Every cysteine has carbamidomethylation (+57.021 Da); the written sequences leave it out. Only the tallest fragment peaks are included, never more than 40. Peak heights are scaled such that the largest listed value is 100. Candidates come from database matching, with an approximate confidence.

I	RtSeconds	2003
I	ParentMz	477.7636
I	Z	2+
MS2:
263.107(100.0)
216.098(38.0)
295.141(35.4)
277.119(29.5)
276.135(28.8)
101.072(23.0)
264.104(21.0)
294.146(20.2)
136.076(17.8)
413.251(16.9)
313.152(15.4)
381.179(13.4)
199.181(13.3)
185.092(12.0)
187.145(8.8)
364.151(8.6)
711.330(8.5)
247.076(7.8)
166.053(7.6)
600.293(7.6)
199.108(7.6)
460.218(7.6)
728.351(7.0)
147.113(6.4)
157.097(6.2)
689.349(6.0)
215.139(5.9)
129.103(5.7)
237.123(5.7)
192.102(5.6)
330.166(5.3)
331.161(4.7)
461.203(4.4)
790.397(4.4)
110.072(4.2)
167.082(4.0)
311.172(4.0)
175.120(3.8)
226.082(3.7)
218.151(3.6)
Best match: ILQAMNHK - 90%
Mods: none; Theoretical neutral mass: 953.5117 Da; Matched intensity: 15%; From protein: DnaJ heat shock protein family (Hsp40) member C13 (DNAJC13, A0A8V0ZEQ5); Protein positions: 2071-2078; Neutral mass: 953.513 Da; Order not shown by the fragments: A4-H7
What each peak is: 101.072: Imm-Q | 110.072: Imm-H | 129.103: y1-18 | 147.113: y1 | 199.181: a2 | 600.293: y5 | 711.330: y6-17 | 728.351: y6 | 790.397: b7-18

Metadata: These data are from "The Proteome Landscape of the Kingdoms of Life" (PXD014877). Experimental condition: organism: Gallus gallus; fraction: high-pH fraction 7. Proteolytic enzyme: trypsin. Tandem mass spectra were obtained on Q Exactive by means of HCD fragmentation.